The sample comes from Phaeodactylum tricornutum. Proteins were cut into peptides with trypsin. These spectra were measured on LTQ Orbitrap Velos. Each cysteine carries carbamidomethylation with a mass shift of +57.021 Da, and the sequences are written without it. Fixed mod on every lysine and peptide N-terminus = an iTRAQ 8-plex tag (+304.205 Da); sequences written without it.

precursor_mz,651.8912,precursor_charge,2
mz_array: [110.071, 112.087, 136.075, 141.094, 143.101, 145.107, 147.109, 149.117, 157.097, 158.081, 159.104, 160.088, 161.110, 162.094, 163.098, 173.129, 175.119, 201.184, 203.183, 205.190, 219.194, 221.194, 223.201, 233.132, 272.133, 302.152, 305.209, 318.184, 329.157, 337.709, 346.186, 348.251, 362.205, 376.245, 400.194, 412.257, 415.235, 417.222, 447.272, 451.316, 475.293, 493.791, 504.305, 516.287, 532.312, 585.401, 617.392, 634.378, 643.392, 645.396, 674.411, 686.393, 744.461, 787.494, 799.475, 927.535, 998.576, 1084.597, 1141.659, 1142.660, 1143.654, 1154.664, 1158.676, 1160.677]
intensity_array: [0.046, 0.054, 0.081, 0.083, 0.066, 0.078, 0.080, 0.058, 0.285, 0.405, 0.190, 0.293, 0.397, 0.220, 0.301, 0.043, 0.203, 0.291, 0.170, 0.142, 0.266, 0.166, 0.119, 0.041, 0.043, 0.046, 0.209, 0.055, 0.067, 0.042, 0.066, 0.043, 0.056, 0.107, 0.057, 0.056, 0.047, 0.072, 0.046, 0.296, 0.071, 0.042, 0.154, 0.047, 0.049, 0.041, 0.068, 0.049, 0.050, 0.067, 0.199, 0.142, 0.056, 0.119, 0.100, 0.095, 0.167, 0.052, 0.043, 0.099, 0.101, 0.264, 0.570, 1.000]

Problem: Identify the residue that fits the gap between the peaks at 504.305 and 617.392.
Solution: Gap 113.087: leucine or isoleucine (L/I), residue mass 113.084.

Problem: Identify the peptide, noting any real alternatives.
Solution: AQIGIVAGGGR
Assignment confidence: 0.99
Other candidates: none found

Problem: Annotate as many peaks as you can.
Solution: 112.087 (imm(R-NH3)), 175.119 (y1), 272.133 (y3-NH3), 305.209 (tag ion), 329.157 (y4-NH3), 346.186 (y4), 348.251 (a1), 376.245 (b1), 400.194 (y5-NH3), 417.222 (y5), 504.305 (b2), 516.287 (y6), 617.392 (b3), 674.411 (b4), 686.393 (y8), 787.494 (b5), 799.475 (y9), 927.535 (y10)

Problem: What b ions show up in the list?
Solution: b1, b2, b3, b4 and b5.